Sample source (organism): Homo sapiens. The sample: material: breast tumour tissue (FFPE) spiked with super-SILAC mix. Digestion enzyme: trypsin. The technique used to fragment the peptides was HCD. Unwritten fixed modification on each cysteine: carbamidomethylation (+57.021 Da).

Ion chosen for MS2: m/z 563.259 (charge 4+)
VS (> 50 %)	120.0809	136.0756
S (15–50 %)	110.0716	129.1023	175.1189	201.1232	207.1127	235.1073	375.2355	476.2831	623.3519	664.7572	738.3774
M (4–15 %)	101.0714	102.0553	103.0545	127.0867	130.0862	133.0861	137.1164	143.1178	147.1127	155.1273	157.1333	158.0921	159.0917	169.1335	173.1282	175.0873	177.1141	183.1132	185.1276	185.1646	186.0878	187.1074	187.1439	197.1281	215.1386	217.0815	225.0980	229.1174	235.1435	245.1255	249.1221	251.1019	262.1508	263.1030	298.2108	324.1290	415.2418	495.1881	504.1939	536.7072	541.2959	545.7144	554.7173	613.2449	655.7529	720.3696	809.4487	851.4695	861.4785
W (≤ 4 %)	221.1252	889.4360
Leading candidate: AN[+0.9840]HSSHQEDTYGALDFTLSR
ID confidence: 0.75
Also possible: ANHSSHQ[+0.9840]EDTYGALDFTLSR [0.25]
These differ only in where the modification sits.
Taxon: Homo sapiens | Neutral mass: 2249.007 Da
Annotated peaks, taking the likeliest candidate: 101.0714 -> imm Q; 102.0553 -> imm E; 110.0716 -> imm H; 120.0809 -> imm F; 136.0756 -> imm Y; 157.1333 -> internal AL-CO; 158.0921 -> y1-NH3; 173.1282 -> internal LS-CO; 175.1189 -> y1; 183.1132 -> internal LS-H2O; 185.1276 -> internal AL; 187.1439 -> internal TL-CO; 197.1281 -> internal TL-H2O; 201.1232 -> internal LS; 215.1386 -> internal TL; 217.0815 -> internal DT; 225.0980 -> internal HS; 229.1174 -> internal LD; 235.1073 -> internal DF-CO; 245.1255 -> y2-NH3; 249.1221 -> internal FT; 262.1508 -> y2; 263.1030 -> internal DF; 324.1290 -> b3; 375.2355 -> y3; 476.2831 -> y4; 495.1881 -> b9-H2O++; 504.1939 -> b9++; 545.7144 -> b10-H2O++; 554.7173 -> b10++; 623.3519 -> y5; 655.7529 -> b12-H2O++; 664.7572 -> b12++; 720.3696 -> y6-H2O; 738.3774 -> y6; 851.4695 -> y7